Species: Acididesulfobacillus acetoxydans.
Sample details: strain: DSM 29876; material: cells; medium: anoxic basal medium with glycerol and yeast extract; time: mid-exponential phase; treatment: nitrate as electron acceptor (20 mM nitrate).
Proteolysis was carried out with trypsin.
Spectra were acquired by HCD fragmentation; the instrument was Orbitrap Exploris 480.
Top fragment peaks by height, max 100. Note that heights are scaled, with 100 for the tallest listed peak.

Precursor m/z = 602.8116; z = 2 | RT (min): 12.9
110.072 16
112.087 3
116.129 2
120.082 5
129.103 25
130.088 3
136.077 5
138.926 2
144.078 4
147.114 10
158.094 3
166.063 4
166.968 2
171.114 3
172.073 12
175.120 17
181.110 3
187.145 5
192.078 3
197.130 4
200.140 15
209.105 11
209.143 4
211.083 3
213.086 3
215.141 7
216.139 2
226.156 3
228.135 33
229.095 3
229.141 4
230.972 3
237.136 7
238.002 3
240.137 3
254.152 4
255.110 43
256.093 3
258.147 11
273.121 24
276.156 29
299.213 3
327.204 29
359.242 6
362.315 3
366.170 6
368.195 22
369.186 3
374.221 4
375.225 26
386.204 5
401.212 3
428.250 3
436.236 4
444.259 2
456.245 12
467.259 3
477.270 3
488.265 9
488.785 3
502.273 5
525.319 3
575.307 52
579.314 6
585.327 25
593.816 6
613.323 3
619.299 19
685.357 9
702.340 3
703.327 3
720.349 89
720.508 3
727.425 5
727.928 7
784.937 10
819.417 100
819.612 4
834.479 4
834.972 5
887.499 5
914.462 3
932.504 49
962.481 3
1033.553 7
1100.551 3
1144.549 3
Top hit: NGTIVTMNAQR, probability 99%
Theoretical neutral mass: 1203.6030 Da
Matched intensity: 47%
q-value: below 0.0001
Protein: 5-methylthioadenosine/S-adenosylhomocysteine deaminase (DEACI_0277, A0A8S0Y4I4)
Protein positions: 7-17
Measured neutral mass: 1203.609 Da
What each peak is: imm R-NH3 112.087, a2 144.078, y1-NH3 158.094, b2 172.073, y1 175.120, internal-TI-CO 187.145, internal-TI-H2O 197.130, internal-TI 215.141, b3-H2O 255.110, b3-NH3 256.093, b3 273.121, b4-H2O 368.195, y3 374.221, b4 386.204, y7-H2O²⁺ 401.212, b5-H2O 467.259, y4 488.265, y5 619.299, y6-H2O 702.340, y6-NH3 703.327, y6 720.349, y7 819.417, y8 932.504, y9 1033.553